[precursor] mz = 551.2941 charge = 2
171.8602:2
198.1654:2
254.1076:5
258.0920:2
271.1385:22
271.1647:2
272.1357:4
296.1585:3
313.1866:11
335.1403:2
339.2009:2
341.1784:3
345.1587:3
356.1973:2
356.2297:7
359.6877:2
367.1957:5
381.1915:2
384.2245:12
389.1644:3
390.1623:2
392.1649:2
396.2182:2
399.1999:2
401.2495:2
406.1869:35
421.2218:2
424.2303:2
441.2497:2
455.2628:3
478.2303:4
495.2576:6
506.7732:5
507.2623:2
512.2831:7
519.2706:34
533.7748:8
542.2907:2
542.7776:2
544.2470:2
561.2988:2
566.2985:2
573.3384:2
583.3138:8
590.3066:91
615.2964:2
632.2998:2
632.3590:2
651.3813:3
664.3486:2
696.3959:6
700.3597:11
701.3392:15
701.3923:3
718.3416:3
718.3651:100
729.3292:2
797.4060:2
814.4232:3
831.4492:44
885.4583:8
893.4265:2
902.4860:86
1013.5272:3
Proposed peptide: AQALQAIAC[Carbamidomethyl]R (70%); AQALQALAC[Carbamidomethyl]R (30%)
I/L variants: identical fragment masses.
Precursor neutral mass: 1100.574 Da
Fragment ions under the best match: b3 = 271.1385 | int. QAL = 313.1866 | int. IAC[Carbamidomethyl] = 345.1587 | a4 = 356.2297 | y6^2 = 359.6877 | b4-NH3 = 367.1957 | b4 = 384.2245 | y3-NH3 = 389.1644 | y3 = 406.1869 | b5-NH3 = 495.2576 | y9-NH3^2 = 507.2623 | b5 = 512.2831 | y4 = 519.2706 | precursor-H2O^2 = 542.2907 | precursor-NH3^2 = 542.7776 | b6-NH3 = 566.2985 | b6 = 583.3138 | y5 = 590.3066 | b7 = 696.3959 | y6-NH3 = 701.3392 | y6 = 718.3651 | y7-NH3 = 814.4232 | y7 = 831.4492 | y8-NH3 = 885.4583 | y8 = 902.4860 | y9-NH3 = 1013.5272

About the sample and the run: Biological source: Caulobacter vibrioides NA1000. Sample details: strain: NA1000; material: whole cells. The proteins had been digested by trypsin. The data come from timsTOF Pro.